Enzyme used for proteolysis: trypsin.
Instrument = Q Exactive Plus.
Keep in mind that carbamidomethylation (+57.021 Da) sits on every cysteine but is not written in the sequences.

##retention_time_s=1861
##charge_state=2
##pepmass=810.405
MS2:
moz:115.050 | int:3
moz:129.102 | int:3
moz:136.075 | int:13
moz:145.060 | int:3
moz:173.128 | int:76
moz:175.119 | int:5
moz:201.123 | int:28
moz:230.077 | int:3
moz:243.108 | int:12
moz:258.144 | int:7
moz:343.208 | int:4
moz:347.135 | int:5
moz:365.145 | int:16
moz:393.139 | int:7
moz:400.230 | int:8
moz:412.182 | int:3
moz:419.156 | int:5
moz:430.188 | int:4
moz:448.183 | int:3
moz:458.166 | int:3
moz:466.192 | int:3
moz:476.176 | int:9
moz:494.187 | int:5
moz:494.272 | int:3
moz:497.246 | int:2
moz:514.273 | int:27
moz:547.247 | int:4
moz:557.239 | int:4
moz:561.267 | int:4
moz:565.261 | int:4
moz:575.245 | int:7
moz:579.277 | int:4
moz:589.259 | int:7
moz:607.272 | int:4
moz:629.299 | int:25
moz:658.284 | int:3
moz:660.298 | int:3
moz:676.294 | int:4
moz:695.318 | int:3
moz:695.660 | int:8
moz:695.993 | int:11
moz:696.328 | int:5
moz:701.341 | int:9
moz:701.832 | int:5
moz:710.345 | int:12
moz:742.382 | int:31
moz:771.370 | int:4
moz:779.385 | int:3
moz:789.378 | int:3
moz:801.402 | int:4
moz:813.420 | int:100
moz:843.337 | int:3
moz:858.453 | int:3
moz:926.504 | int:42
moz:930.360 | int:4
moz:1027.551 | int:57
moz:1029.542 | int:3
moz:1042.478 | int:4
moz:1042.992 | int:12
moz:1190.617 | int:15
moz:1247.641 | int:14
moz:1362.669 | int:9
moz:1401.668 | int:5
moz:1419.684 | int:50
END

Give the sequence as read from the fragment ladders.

The 2+ precursor at m/z 810.405 corresponds to a neutral mass of 1618.795 Da.

y-ion series, C-terminus onward, starting at 19.018 (water plus a proton):
y1 175.119: +156.101 = R
y3 343.208: +168.089 = a gap that may be A + P (this step gives no order)
y4 400.230: +57.022 = G
y5 514.273: +114.043 = N
y6 629.299: +115.026 = D
y7 742.382: +113.083 = L/I
y8 813.420: +71.038 = A
y9 926.504: +113.084 = L/I
y10 1027.551: +101.047 = T
y11 1190.617: +163.066 = Y
y12 1247.641: +57.024 = G
y13 1362.669: +115.028 = possibly D
y14 1419.684: +57.015 = G
MH+ - last y ion: 200.12 = a gap that may be L/I + S, or T + V (this step gives no order)

b-ion ladder, read starting at the N-terminus, from a single proton (1.007):
b2 201.123: +200.116 = a gap that may be L/I + S, or T + V (this step gives no order)
b3 258.144: +57.021 = G
b5 430.188: +172.044 = a gap that may be D + G (this step gives no order)

Result: (200.116 Da)G(115.028 Da)GYTLALDNG(168.089 Da)R, incomplete where a mass is shown. Each L may be isoleucine.

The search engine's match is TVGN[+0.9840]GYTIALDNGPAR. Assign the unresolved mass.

200.116 Da is TV, whose residues add up to 200.116.
115.028 Da is N[+0.9840], whose residues add up to 115.027.
168.089 Da is PA, whose residues add up to 168.090.
Its calculated mass is 1618.795 Da, and the precursor gives 1618.795.

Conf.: firm
Identified fragments:
y1+: 175.119
y3+: 343.208
y4+: 400.230
y5+: 514.273
y6+: 629.299
y7+: 742.382
y8+: 813.420
y9+: 926.504
y10+: 1027.551
y11+: 1190.617
y12+: 1247.641
y13+: 1362.669
y14+: 1419.684
y14++: 710.345
b2+: 201.123
b3+: 258.144
b5+: 430.188
y5-NH3+: 497.246
y14-H2O+: 1401.668
y14-H2O++: 701.341
y14-NH3++: 701.832
b5-H2O+: 412.182
b6-H2O+: 575.245
b7-H2O+: 676.294
b8-H2O+: 789.378
a2+: 173.128
parent-H2O++: 801.402
int. DN: 230.077
int. GN[+0.9840]GY: 393.139
imm. Y: 136.075